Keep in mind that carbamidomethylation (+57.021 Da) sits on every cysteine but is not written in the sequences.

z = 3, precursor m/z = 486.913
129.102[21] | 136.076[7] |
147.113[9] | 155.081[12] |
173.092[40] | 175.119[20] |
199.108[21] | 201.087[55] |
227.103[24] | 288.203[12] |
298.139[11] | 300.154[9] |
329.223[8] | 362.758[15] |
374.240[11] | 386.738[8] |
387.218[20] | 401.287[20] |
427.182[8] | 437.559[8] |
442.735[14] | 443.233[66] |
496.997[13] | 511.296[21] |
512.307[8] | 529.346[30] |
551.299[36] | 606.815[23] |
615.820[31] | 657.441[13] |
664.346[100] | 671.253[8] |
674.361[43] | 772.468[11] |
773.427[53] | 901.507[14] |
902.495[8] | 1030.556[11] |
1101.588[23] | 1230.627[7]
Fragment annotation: 175.12 [y1+], 288.20 [y2+], 401.29 [y3+], 529.35 [y4+], 657.44 [y5+], 329.22 [y5++], 772.47 [y6+], 386.74 [y6++], 901.51 [y7+], 1030.56 [y8+], 1101.59 [y9+], 551.30 [y9++], 1230.63 [y10+], 615.82 [y10++], 664.35 [y11++], 443.23 [y11+++], 606.82 [y10-H2O++], 173.09 [int. EA-CO], 199.11 [int. PE-CO], 201.09 [int. EA], 227.10 [int. PE], 298.14 [int. PEA], 427.18 [int. PEAE], 671.25 [int. PEAEEN(deam)]
Likeliest peptide: MPEAEEN(deam)KQIIR
Probability correct: 99%
Formula: C61H103N17O22S; Explained intensity: 69%; Bonds covered: 11 of 11; From protein: G1/S-specific cyclin-D1 (CCND1, P24385); Taxon: Homo sapiens

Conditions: Sample source (organism): Homo sapiens. The digestion used trypsin. Fragmentation was carried out by HCD.